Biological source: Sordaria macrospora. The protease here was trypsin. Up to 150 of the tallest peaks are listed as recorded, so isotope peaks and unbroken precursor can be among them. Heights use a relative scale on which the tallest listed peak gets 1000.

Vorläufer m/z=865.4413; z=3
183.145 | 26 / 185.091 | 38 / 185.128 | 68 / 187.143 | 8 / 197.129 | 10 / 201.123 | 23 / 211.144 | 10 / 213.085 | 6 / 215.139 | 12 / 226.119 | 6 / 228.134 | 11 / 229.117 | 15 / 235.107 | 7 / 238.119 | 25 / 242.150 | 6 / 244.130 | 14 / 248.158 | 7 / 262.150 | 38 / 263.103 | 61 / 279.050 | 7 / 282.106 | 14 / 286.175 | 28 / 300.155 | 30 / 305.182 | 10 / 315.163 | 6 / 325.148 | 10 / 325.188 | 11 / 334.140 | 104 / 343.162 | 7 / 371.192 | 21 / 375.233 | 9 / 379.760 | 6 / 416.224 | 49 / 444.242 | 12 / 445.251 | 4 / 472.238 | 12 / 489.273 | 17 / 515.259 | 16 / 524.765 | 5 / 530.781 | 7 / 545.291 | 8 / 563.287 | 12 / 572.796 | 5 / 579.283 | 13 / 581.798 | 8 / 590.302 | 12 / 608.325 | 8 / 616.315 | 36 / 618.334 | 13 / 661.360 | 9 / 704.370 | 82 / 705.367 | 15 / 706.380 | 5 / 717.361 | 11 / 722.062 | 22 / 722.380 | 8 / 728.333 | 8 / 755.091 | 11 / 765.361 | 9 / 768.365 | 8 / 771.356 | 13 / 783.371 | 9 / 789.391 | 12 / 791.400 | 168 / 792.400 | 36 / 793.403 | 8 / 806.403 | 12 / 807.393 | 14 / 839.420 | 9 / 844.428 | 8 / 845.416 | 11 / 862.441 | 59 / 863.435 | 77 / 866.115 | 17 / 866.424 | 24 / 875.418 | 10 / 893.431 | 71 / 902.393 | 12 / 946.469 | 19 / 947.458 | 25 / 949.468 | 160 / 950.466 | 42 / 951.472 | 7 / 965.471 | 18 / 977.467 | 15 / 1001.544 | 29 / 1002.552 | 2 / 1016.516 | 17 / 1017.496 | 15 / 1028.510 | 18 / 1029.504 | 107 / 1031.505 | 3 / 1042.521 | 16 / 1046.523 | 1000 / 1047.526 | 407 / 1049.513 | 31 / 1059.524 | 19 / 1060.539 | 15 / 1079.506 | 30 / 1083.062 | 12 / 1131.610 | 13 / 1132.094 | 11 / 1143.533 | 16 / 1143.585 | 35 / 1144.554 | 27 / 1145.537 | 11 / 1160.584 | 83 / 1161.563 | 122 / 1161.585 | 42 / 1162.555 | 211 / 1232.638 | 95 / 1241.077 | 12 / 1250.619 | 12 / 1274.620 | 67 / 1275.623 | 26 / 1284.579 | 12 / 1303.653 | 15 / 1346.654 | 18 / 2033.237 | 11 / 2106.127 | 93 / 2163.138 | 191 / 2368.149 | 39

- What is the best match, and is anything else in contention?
  ALTGTTNFGTITAALDPSASSQNLSR, 99%

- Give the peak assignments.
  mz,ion
262.150,y2 +SR
375.233,y3 +L
489.273,y4 +N
704.370,y6 +SQ
791.400,y7 +S
862.441,y8 +A
949.468,y9 +S
1046.523,y10 +P
1161.563,y11 +D
1274.620,y12 +L
185.128,b2 +AL
286.175,b3 +T
444.242,b5 +GT
545.291,b6 +T
806.403,b8 +NF
863.435,b9 +G
844.428,y8-H2O
1028.510,y10-H2O
1029.504,y10-NH3
515.259,y10-NH3++
1143.533,y11-H2O
1016.516,y20-H2O++
325.188,b4-H2O
845.416,b9-H2O
946.469,b10-H2O
947.458,b10-NH3
1160.584,b12-H2O
1303.653,b14-NH3
185.091,int(PS)
187.143,int(LT-CO)
197.129,int(LT-H2O)
201.123,int(LS)
213.085,int(DP)
215.139,int(LT)
226.119,int(TAA-H2O)
228.134,int(NL)
229.117,int(LD)
244.130,int(TAA)
300.155,int(ALD)
315.163,int(NLS)
343.162,int(PSAS)
371.192,int(AALD)
705.367,y6 isotope
792.400,y7 isotope
793.403,y7 2nd isotope
950.466,y9 isotope
951.472,y9 2nd isotope
1047.526,y10 isotope
1161.585,b12-H2O isotope
1275.623,y12 isotope

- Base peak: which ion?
  The identity of the m/z 1046.523 peak is y10: the last 10 residues (PSASSQNLSR), charge 1+.

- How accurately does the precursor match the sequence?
  The error is +1.4 ppm relative to the theoretical m/z of 865.4401.

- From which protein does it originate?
  Probable acetate kinase (SMACR_04303, A0A8S8ZY34), residues 316 to 341.